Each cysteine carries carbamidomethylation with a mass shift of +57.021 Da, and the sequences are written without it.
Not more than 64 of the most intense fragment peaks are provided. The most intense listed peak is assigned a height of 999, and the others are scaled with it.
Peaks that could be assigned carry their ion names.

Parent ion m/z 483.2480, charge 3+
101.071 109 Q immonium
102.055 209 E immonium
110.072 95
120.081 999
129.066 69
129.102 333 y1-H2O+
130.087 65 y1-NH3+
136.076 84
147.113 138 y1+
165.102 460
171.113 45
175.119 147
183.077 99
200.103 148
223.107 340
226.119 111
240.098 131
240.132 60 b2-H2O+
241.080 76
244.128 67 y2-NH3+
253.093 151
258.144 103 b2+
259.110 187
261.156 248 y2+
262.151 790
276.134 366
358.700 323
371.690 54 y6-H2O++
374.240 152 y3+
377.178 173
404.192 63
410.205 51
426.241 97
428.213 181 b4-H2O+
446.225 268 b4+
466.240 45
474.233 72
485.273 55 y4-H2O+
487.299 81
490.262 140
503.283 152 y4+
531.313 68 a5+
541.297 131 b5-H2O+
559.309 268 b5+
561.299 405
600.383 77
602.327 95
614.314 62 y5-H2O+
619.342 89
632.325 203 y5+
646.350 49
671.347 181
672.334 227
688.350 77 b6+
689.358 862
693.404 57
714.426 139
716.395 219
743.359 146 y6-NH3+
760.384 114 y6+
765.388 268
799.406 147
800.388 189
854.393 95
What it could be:
* KETSIEQEELNK [very strong, 99%]
Theoretical neutral mass: 1446.7202 Da
Precursor error: +1.4 ppm
Share of listed intensity explained: 28%
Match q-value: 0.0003
Measured neutral mass: 1446.722 Da
Order taken from the database: K1-E2, T3-S4

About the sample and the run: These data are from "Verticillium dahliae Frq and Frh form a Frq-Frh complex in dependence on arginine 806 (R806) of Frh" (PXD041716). Taxon: Verticillium dahliae JR2. Sample conditions: strain: JR2; material: mycelium; medium: simulated xylem medium; time: 2 days; extract: GFP pull-down eluate. The digest was prepared with trypsin. What were the spectra measured on? Q Exactive HF. These are deconvoluted peaks, so an ion of higher charge, the precursor included, can appear at its 1+ m/z.